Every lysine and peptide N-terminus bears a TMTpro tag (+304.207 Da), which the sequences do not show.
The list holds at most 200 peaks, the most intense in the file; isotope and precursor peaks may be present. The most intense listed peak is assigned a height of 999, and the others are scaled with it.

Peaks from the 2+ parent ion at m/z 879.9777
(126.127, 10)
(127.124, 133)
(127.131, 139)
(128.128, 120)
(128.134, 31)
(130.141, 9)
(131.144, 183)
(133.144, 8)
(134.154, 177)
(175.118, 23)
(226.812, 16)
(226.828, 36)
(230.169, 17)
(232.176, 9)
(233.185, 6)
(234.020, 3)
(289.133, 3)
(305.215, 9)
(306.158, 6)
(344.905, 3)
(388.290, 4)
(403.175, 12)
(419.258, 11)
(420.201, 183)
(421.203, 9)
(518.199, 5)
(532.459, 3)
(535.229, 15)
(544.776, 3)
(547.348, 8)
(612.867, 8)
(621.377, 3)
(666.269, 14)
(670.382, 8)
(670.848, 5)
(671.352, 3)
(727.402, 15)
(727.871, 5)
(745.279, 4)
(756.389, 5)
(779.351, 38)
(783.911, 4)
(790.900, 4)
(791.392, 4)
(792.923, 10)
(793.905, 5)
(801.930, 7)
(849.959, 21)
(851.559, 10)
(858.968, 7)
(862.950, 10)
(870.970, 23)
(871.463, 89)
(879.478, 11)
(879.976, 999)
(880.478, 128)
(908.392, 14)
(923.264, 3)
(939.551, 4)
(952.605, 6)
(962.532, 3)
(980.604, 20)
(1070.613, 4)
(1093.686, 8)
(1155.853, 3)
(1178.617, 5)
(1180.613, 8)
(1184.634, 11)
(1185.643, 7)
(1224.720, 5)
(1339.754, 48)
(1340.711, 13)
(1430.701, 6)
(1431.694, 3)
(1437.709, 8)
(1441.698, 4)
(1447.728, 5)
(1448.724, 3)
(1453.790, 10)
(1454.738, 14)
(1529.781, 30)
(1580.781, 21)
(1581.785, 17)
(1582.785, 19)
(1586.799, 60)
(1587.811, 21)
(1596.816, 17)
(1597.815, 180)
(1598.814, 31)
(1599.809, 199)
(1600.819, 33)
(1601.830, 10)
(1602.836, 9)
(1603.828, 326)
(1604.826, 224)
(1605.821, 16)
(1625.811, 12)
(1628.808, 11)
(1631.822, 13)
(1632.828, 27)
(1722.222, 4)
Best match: NKELMDNMR (0.99)
Modifications: only the fixed ones
Chemical formula: C61[13C]14H129N17[15N]4O22S2
Error: -0.3 ppm
Precursor neutral mass: 1757.941 Da
Order taken from the database: none
Explained peaks: 126.13 reporter ion; 127.12 reporter ion; 127.13 reporter ion; 128.13 reporter ion; 128.13 reporter ion; 130.14 reporter ion; 131.14 reporter ion; 133.14 reporter ion; 134.15 reporter ion; 175.12 y1+; 289.13 y2-NH3+; 305.22 whole tag; 306.16 y2+; 403.18 y3-NH3+; 419.26 b1+; 420.20 y3+; 421.20 y3+ isotope; 518.20 y4-NH3+; 535.23 y4+; 547.35 b4++; 612.87 b5++; 666.27 y5+; 670.38 b6++; 670.85 y8++; 671.35 y8++ isotope; 727.40 b7++; 779.35 y6+; 783.91 b8-H2O++; 792.92 b8++; 851.56 b2+; 870.97 prec-H2O++; 871.46 prec-NH3++; 879.98 prec++; 880.48 prec++ isotope; 908.39 y7+; 952.61 a3+; 980.60 b3+; 1093.69 b4+; 1224.72 b5+; 1339.75 b6+; 1340.71 y8+; 1453.79 b7+

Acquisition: Proteolytic enzyme: trypsin. Instrument used: Orbitrap Fusion Lumos.